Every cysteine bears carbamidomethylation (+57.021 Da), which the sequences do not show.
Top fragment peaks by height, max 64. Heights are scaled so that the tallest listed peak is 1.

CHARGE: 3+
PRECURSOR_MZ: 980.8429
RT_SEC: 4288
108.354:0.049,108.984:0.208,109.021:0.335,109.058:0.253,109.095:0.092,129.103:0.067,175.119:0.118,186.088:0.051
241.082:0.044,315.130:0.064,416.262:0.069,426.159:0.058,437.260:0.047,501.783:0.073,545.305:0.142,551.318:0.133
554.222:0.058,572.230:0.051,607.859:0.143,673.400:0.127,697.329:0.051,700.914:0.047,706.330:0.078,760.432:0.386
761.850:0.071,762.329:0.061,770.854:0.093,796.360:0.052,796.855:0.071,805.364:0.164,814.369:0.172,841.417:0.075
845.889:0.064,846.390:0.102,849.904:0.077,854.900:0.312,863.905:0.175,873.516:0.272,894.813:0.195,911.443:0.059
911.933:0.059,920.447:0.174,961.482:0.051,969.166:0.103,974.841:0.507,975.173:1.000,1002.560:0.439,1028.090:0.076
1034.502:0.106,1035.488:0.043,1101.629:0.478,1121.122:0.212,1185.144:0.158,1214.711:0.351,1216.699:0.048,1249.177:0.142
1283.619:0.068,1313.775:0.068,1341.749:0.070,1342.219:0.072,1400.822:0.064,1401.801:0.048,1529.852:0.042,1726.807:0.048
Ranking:
1. EEGQQQGEQRLQESVIVEISKEQIR - very high
Mods: none | Calculated monoisotopic mass: 2939.4948 Da | Error: +4.1 ppm | Bonds covered: 17 of 24 | Observed mass: 2939.507 Da | Order not fixed by the main ion series: G3-Q4, G7-E8, Q9-Q12, Q23-I24
Interpreted peaks:
y1 175.119
int(GQ) 186.088
b2-H2O 241.082
int(EGQ) 315.130
y3 416.262
b4-H2O 426.159
y7++ 437.260
y8++ 501.783
y4 545.305
y9++ 551.318
b5-H2O 554.222
b5 572.230
y10++ 607.859
y5 673.400
b12-H2O++ 697.329
y12++ 700.914
b12++ 706.330
y6 760.432
b13-H2O++ 761.850
b13++ 770.854
b14-H2O++ 805.364
b14++ 814.369
b15-H2O++ 854.900
b15++ 863.905
y7 873.516
y23+++ 894.813
b16-H2O++ 911.443
b16-NH3++ 911.933
b16++ 920.447
prec-H2O+++ 974.841
prec-NH3+++ 975.173
y8 1002.560
y17++ 1028.090
b18++ 1034.502
y9 1101.629
y19++ 1121.122
y20++ 1185.144
y10 1214.711
y21++ 1249.177
y11 1313.775
y12 1400.822
y13 1529.852
b15 1726.807

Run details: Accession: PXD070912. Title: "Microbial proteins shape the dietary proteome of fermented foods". The sample: material: tempeh; extract: SDS lysate, S-Trap tryptic peptides. Proteins were subjected to digestion with trypsin. MS2 spectra: HCD, acquired on Orbitrap Exploris 480.